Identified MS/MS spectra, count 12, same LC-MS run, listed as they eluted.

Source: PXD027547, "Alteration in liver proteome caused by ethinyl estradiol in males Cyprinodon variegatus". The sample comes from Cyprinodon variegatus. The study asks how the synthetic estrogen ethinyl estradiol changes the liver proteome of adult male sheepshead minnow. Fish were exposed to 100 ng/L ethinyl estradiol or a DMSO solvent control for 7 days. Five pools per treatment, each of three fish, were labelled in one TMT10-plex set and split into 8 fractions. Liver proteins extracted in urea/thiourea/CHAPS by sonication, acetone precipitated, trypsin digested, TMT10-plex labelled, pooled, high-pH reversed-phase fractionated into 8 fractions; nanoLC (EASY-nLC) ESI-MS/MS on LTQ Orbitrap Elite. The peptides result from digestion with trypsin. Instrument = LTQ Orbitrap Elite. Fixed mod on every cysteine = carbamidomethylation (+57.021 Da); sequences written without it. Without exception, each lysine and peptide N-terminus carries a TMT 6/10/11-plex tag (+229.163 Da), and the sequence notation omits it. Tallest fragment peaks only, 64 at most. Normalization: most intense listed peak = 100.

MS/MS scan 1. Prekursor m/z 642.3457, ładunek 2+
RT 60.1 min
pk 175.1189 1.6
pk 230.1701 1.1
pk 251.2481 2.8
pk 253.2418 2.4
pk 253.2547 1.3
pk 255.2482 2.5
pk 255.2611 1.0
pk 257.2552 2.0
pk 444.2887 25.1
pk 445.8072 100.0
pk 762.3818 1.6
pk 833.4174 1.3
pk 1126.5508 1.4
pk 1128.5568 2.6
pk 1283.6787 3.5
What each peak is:
175.12	y1+
762.38	b5+
833.42	b6+
1283.68	parent+
230.17	cleaved tag
Top candidate: ESTNTALYR
Certainty: very likely
Formula: C52[13C]4H91N14[15N]O19
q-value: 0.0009

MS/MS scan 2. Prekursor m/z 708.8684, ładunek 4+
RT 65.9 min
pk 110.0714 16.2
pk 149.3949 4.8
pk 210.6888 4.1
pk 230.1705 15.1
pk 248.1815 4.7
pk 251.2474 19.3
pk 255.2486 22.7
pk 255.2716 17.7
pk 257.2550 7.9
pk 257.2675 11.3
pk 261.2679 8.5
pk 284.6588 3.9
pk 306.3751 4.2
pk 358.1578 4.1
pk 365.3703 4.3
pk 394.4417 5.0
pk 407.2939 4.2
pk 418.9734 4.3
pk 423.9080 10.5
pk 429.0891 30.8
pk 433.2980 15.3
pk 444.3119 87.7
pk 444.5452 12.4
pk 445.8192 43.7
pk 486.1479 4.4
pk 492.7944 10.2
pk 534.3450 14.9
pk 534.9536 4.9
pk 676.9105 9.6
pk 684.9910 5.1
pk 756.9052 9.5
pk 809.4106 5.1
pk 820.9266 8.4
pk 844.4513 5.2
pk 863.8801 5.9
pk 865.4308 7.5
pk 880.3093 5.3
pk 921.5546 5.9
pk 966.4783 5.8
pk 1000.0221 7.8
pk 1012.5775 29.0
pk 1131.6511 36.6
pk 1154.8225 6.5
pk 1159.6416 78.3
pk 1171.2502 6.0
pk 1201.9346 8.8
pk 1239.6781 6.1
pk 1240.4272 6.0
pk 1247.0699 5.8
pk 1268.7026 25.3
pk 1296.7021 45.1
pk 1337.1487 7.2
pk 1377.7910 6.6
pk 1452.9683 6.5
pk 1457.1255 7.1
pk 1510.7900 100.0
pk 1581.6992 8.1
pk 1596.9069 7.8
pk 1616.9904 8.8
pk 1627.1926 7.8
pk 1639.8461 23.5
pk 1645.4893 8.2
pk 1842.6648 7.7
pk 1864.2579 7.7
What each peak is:
433.30	y2+
534.35	y3+
865.43	y7+
966.48	y8+
1012.58	b5+
1159.64	b6+
1296.70	b7+
1510.79	b9+
1639.85	b10+
1131.65	a6+
1268.70	a7+
110.07	imm H
230.17	cleaved tag
Top candidate: KHGCAFHVDEVQTGGGCTGK
Certainty: very likely
Formula: C112[13C]12H197N32[15N]3O36S2
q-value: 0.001

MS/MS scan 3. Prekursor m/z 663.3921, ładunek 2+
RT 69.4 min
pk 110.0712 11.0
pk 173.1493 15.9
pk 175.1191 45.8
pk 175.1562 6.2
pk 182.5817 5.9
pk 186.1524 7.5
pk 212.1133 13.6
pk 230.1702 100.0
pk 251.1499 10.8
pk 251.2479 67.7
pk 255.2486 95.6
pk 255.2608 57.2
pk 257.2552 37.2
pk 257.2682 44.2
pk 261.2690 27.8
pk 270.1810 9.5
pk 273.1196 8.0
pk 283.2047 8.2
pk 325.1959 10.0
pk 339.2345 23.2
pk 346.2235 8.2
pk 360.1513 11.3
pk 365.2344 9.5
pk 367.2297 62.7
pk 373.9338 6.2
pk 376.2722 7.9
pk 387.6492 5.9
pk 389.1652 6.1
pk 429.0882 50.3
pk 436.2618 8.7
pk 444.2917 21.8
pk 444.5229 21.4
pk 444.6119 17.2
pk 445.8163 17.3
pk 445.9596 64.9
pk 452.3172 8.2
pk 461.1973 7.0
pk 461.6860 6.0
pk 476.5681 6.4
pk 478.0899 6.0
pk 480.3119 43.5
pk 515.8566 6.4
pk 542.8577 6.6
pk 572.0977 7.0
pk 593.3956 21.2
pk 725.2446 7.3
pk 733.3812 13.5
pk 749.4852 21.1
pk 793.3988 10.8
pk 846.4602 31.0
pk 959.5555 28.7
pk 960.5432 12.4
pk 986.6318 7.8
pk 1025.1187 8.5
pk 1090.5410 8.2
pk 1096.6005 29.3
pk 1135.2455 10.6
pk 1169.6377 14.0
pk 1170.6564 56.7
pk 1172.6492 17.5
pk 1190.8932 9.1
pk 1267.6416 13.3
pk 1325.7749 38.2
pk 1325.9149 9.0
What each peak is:
175.12	y1+
733.38	y7+
846.46	y8+
959.56	y9+
367.23	b1+
480.31	b2+
593.40	b3+
749.49	b5+
273.12	y2-NH3+
360.15	y3-NH3+
461.20	y4-NH3+
339.23	a1+
452.32	a2+
1325.77	parent+
270.18	internal IVG
110.07	imm H
230.17	cleaved tag
Top candidate: HLIVGVTSDR
Certainty: near certain
Formula: C55[13C]4H101N16[15N]O17
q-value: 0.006

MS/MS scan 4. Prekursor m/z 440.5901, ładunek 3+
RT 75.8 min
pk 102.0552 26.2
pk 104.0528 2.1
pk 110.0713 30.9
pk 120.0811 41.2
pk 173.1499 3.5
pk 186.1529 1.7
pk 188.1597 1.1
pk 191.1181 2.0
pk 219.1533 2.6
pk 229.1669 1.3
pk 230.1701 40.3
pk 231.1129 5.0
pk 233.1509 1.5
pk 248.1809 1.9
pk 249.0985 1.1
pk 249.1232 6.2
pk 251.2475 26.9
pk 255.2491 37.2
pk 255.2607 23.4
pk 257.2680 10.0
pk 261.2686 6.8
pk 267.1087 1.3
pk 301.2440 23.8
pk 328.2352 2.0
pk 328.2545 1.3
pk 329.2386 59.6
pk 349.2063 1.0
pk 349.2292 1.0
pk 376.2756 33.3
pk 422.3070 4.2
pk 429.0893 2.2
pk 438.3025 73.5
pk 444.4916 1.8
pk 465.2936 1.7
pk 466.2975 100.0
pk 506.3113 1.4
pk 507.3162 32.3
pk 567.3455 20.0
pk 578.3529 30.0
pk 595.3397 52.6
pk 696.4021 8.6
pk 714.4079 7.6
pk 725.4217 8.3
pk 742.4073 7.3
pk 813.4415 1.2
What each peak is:
376.28	y1+
507.32	y2+
578.35	y3+
725.42	y4+
329.24	b1+
466.30	b2+
595.34	b3+
742.41	b4+
813.44	b5+
301.24	a1+
438.30	a2+
567.35	a3+
249.10	internal HE-H2O
267.11	internal HE
102.06	imm E
104.05	imm M
110.07	imm H
120.08	imm F
230.17	cleaved tag
Top candidate: VHEFAMK
Certainty: near certain
Formula: C55[13C]8H100N12[15N]2O14S
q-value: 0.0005

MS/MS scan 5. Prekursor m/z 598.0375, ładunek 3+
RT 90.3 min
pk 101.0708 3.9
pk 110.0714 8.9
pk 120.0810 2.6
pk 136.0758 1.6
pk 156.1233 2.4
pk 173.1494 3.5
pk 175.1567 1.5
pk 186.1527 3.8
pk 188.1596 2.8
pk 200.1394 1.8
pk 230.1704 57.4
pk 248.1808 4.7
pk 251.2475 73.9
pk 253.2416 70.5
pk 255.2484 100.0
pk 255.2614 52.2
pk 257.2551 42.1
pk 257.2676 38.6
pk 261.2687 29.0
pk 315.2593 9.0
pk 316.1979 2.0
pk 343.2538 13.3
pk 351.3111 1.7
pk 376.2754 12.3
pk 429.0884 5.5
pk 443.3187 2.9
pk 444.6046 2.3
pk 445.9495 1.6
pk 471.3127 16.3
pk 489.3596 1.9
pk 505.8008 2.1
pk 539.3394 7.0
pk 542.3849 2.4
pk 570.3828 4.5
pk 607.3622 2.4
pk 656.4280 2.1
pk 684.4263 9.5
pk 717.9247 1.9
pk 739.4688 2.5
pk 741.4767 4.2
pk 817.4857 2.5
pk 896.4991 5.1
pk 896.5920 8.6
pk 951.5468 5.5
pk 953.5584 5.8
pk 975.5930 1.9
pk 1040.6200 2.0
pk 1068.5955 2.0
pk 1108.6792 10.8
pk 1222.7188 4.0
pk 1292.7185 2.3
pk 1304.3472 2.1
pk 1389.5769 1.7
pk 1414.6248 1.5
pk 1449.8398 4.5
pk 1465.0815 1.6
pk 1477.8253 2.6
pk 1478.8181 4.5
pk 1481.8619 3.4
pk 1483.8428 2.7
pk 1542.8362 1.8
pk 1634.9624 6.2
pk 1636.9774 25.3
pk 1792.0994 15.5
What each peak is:
376.28	y1+
539.34	y2+
896.59	y3+
1108.68	y5+
1222.72	y6+
1449.84	y8+
343.25	b1+
471.31	b2+
570.38	b3+
684.43	b4+
896.50	b6+
315.26	a1+
443.32	a2+
542.38	a3+
656.43	a4+
1792.10	parent+
101.07	imm Q
136.08	imm Y
230.17	cleaved tag
Top candidate: LQVNPDKYK
Certainty: near certain
Formula: C74[13C]12H141N16[15N]3O21
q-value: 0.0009

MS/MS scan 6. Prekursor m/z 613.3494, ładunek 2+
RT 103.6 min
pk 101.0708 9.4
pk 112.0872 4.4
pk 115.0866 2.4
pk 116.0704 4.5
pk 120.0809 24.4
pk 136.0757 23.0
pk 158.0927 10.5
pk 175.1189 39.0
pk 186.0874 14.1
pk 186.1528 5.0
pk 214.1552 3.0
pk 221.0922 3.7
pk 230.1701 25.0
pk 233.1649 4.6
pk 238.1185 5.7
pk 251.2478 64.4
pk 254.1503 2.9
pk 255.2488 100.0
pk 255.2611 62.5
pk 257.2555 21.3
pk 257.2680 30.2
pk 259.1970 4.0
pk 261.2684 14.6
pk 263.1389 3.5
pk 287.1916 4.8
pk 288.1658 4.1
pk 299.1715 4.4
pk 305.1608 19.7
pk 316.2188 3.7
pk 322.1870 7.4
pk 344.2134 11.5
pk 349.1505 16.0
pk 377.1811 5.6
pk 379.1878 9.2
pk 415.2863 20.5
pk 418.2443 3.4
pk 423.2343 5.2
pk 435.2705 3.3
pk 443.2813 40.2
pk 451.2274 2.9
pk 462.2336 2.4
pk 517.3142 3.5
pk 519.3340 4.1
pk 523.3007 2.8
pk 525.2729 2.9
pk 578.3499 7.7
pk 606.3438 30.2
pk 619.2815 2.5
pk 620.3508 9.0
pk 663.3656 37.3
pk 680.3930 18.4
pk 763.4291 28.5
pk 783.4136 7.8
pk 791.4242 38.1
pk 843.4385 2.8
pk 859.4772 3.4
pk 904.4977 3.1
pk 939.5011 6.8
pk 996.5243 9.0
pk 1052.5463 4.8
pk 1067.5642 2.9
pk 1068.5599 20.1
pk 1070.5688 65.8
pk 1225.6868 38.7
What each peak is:
175.12	y1+
322.19	y2+
435.27	y3+
620.35	y5+
783.41	y6+
939.50	y8+
287.19	b1+
344.21	b2+
443.28	b3+
606.34	b4+
663.37	b5+
791.42	b6+
158.09	y1-NH3+
305.16	y2-NH3+
418.24	y3-NH3+
259.20	a1+
316.22	a2+
415.29	a3+
578.35	a4+
763.43	a6+
1225.69	parent+
299.17	internal GQI
349.15	internal YGQ
377.18	internal GVYG
462.23	internal YGQI
101.07	imm Q
112.09	imm R-NH3
120.08	imm F
136.08	imm Y
230.17	cleaved tag
Top candidate: GGVYGQIFR
Certainty: near certain
Formula: C54[13C]4H89N14[15N]O14
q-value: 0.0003

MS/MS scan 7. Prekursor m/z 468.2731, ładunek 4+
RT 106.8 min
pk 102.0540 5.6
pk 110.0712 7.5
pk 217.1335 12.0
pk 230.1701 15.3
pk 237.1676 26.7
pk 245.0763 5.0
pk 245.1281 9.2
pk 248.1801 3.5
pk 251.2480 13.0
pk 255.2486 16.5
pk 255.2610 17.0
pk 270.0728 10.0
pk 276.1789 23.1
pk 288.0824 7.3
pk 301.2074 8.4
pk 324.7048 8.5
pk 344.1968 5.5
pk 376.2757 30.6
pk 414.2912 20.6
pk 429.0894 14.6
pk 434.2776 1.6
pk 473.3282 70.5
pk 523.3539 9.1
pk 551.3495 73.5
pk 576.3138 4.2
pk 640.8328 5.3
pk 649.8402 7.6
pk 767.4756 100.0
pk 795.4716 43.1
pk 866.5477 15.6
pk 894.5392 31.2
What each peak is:
376.28	y1+
473.33	y2+
237.17	y2++
301.21	b1+
414.29	b2+
551.35	b3+
276.18	b3++
324.70	b4++
795.47	b5+
894.54	b6+
649.84	b10++
576.31	b9-H2O++
640.83	b10-H2O++
523.35	a3+
767.48	a5+
866.55	a6+
217.13	internal PF-CO
245.13	internal PF
344.20	internal PFV
102.05	imm E
110.07	imm H
230.17	cleaved tag
Top candidate: ALHPFVMGSEVPK
Certainty: near certain
Formula: C81[13C]8H142N18[15N]2O21S
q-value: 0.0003

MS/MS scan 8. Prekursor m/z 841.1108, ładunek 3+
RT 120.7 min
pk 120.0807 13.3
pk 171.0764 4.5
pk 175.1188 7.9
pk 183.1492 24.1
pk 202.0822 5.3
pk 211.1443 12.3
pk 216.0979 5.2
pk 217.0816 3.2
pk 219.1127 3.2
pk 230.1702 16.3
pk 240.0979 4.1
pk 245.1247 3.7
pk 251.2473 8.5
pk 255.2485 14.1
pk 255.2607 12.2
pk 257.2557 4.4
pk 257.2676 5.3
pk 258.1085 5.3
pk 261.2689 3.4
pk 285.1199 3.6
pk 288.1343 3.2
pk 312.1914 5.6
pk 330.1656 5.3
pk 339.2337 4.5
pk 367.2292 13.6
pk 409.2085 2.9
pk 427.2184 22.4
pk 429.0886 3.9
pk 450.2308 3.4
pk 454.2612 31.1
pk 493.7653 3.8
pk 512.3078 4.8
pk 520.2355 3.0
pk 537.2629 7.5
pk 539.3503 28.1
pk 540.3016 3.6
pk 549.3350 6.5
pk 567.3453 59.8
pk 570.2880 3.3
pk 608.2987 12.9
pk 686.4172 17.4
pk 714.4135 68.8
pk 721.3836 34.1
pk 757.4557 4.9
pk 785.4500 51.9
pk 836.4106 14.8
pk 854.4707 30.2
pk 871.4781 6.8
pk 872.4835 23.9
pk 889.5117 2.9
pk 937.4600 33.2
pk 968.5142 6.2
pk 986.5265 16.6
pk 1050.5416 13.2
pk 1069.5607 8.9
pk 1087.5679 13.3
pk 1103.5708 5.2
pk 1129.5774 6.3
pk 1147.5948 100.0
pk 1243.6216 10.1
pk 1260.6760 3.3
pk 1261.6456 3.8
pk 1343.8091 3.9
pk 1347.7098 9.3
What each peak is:
175.12	y1+
450.23	y4+
537.26	y5+
608.30	y6+
721.38	y7+
836.41	y8+
937.46	y9+
1050.54	y10+
1147.59	y11+
1260.68	y12+
1347.71	y13+
367.23	b1+
454.26	b2+
567.35	b3+
714.41	b4+
785.45	b5+
872.48	b6+
986.53	b7+
493.77	b7++
1087.57	b8+
1261.65	b10+
245.12	y2-NH3+
520.24	y5-NH3+
1129.58	y11-H2O+
549.34	b3-H2O+
854.47	b6-H2O+
968.51	b7-H2O+
1069.56	b8-H2O+
1243.62	b10-H2O+
339.23	a1+
539.35	a3+
686.42	a4+
757.46	a5+
183.15	internal LP-CO
202.08	internal SN
211.14	internal LP
216.10	internal NT
217.08	internal TD
219.11	internal FA
312.19	internal PIT
330.17	internal ITD
427.22	internal PITD
540.30	internal PITDI
120.08	imm F
230.17	cleaved tag
Top candidate: HSIFASNTSSLPITDIASSTSR
Certainty: near certain
Formula: C105[13C]4H178N29[15N]O38
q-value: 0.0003

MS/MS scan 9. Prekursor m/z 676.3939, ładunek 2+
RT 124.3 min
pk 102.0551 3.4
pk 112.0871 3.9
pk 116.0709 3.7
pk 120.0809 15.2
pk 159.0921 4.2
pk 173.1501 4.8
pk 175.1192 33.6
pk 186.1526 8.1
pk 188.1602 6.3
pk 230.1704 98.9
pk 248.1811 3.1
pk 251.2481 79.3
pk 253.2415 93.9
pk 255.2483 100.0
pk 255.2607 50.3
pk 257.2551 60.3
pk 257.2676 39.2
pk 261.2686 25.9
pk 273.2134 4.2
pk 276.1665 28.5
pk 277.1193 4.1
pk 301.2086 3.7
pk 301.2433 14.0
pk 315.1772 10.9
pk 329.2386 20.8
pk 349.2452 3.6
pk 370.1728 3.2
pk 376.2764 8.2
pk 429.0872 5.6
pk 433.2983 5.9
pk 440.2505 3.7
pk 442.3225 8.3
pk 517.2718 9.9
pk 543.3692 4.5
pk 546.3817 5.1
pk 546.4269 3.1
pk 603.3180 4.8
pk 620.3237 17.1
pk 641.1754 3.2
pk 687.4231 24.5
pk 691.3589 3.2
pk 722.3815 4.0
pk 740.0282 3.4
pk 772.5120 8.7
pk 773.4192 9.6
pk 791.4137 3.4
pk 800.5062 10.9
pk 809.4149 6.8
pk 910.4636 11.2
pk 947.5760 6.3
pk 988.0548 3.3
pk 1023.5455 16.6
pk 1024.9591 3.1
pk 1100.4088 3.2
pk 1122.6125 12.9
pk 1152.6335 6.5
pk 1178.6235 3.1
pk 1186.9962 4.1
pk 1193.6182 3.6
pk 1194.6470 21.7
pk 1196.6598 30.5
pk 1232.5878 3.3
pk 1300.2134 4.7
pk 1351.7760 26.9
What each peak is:
175.12	y1+
276.17	y2+
722.38	y6+
809.41	y7+
910.46	y8+
1023.55	y9+
329.24	b1+
442.32	b2+
543.37	b3+
687.42	b5+
800.51	b6+
947.58	b7+
301.24	a1+
772.51	a6+
1351.78	parent+
102.06	imm E
112.09	imm R-NH3
120.08	imm F
230.17	cleaved tag
Top candidate: VLTSGIFETR
Certainty: near certain
Formula: C58[13C]4H103N14[15N]O18
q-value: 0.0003

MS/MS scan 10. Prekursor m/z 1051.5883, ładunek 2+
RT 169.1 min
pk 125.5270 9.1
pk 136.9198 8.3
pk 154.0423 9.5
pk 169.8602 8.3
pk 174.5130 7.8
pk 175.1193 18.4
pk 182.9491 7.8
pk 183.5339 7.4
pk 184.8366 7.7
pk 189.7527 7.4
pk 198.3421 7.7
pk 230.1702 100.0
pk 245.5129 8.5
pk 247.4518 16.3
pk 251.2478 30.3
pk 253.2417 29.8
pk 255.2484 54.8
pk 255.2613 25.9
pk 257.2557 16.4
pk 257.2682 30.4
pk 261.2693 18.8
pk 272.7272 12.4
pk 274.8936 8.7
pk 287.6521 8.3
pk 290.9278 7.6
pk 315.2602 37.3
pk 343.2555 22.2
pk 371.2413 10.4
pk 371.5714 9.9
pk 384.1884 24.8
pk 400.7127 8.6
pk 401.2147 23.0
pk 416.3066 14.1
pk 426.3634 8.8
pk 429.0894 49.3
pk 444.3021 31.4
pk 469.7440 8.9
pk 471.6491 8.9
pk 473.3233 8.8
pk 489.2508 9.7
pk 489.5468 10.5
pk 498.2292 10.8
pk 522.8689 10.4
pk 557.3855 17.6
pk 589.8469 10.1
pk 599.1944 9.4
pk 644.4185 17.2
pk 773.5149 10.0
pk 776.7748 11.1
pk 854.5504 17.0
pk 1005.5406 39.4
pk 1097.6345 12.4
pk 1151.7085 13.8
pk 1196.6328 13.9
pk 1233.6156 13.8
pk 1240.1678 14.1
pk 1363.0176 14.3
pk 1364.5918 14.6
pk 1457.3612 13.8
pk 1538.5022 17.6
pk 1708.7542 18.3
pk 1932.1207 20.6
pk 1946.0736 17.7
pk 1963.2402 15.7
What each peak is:
175.12	y1+
401.21	y3+
1005.54	y8+
343.26	b1+
444.30	b2+
557.39	b3+
644.42	b4+
854.55	b6+
1097.63	b8+
384.19	y3-NH3+
498.23	y4-NH3+
315.26	a1+
416.31	a2+
230.17	cleaved tag
Top candidate: ITISPLQDLTLYNPER
Certainty: near certain
Formula: C92[13C]4H157N22[15N]O29
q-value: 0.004

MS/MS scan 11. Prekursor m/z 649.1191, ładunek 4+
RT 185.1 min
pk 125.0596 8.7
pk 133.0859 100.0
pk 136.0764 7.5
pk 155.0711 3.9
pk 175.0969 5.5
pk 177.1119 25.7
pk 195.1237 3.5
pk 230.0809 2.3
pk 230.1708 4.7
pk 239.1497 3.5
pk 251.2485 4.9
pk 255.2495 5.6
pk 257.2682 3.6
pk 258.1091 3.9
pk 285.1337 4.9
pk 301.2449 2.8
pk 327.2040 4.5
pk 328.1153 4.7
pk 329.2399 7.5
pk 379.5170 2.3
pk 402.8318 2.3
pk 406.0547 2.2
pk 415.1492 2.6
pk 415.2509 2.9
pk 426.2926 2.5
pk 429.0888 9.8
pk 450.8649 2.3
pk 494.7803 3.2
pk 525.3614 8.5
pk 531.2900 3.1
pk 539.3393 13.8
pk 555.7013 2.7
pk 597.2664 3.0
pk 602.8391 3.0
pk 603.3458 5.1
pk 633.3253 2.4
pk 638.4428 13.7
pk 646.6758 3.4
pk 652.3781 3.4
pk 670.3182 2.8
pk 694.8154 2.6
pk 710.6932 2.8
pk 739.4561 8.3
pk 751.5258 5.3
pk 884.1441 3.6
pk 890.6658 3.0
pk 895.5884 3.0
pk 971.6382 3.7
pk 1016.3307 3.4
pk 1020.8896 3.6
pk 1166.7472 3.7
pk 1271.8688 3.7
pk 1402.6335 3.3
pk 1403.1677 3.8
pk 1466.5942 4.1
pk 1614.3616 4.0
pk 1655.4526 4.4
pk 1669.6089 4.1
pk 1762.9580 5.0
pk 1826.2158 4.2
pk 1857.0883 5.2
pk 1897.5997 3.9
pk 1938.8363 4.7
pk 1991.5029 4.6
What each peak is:
539.34	y2+
739.46	y4+
329.24	b1+
426.29	b2+
525.36	b3+
638.44	b4+
751.53	b5+
895.59	b7+
301.24	a1+
136.08	imm Y
230.17	cleaved tag
Top candidate: VPVILGSPDDVQEYISIYK
Certainty: very likely
Formula: C115[13C]8H195N23[15N]2O35
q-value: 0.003

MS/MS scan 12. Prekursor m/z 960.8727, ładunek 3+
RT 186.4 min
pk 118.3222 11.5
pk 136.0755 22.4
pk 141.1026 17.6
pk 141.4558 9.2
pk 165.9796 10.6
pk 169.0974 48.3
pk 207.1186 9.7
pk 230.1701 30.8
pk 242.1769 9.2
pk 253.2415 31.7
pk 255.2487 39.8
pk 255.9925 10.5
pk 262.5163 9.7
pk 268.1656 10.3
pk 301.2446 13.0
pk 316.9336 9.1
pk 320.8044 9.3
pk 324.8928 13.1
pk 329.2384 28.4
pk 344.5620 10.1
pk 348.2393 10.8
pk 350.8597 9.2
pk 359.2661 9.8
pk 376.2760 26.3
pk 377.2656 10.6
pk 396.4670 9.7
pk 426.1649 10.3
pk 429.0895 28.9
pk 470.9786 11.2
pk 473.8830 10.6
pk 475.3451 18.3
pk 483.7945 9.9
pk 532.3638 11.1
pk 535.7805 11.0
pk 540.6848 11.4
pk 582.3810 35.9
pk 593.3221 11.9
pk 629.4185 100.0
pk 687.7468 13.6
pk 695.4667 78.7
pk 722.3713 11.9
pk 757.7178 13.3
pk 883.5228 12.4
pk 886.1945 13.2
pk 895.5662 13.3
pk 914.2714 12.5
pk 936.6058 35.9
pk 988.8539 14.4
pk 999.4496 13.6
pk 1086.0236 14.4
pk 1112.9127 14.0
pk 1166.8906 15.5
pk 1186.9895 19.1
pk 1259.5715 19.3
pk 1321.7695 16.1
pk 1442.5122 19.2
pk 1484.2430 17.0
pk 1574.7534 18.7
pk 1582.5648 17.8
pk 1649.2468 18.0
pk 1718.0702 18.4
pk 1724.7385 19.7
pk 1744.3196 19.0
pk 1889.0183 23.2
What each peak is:
376.28	y1+
475.35	y2+
532.36	y3+
629.42	y4+
329.24	b1+
582.38	b4+
695.47	b5+
936.61	b7+
301.24	a1+
268.17	internal PAV
426.16	internal FYD
136.08	imm Y
230.17	cleaved tag
Top candidate: VPVGLLQPAPAVFYDYYEPGVK
Certainty: very likely
Formula: C134[13C]8H212N26[15N]2O35
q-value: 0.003